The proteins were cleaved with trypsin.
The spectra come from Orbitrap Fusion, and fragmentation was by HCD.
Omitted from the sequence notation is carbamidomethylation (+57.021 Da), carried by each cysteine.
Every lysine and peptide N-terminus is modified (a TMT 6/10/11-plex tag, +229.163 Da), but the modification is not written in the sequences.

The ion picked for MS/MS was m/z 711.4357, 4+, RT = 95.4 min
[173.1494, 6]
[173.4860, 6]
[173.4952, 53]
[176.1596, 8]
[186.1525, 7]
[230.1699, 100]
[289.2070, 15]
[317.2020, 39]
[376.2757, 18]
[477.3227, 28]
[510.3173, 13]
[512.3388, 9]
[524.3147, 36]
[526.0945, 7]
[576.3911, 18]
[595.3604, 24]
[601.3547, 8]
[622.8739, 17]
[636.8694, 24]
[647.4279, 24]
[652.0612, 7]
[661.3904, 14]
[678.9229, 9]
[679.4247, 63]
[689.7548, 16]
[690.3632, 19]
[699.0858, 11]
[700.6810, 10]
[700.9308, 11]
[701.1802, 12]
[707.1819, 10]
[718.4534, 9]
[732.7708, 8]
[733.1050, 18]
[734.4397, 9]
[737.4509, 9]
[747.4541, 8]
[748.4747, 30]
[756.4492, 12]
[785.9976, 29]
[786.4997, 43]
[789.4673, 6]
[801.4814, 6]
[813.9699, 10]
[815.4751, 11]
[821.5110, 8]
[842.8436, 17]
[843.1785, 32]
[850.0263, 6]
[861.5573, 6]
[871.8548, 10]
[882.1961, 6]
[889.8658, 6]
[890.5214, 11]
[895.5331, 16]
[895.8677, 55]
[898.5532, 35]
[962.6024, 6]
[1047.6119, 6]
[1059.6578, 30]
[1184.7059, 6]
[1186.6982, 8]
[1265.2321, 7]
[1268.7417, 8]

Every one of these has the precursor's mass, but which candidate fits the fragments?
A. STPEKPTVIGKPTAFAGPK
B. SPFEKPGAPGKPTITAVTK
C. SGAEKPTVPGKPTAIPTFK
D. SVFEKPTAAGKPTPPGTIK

Option B. Tally of matched b and y ions: 4 for A, 26 for B, 3 for C and 5 for D.

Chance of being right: 99%
Interpreted peaks: 230.1699 cleaved tag | 289.2070 a1 | 317.2020 b1 | 376.2757 y1 | 477.3227 y2 | 512.3388 int(KPG) | 524.3147 b5 2+ | 576.3911 y3 | 595.3604 b11 3+ | 601.3547 b7 2+ | 636.8694 b8 2+ | 647.4279 y4 | 661.3904 b13 3+ | 690.3632 b4 | 699.0858 b14 3+ | 707.1819 prec-NH3 4+ | 718.4534 y15 3+ | 732.7708 b15 3+ | 733.1050 b15 3+ isotope | 737.4509 int(PGAPGK) | 748.4747 y5 | 756.4492 b16 3+ | 785.9976 y11 2+ | 786.4997 y11 2+ isotope | 789.4673 b17 3+ | 821.5110 y12 2+ | 842.8436 y18 3+ | 843.1785 y18 3+ isotope | 850.0263 y13 2+ | 861.5573 y6 | 898.5532 y14 2+ | 962.6024 y7 | 1047.6119 b5 | 1059.6578 y8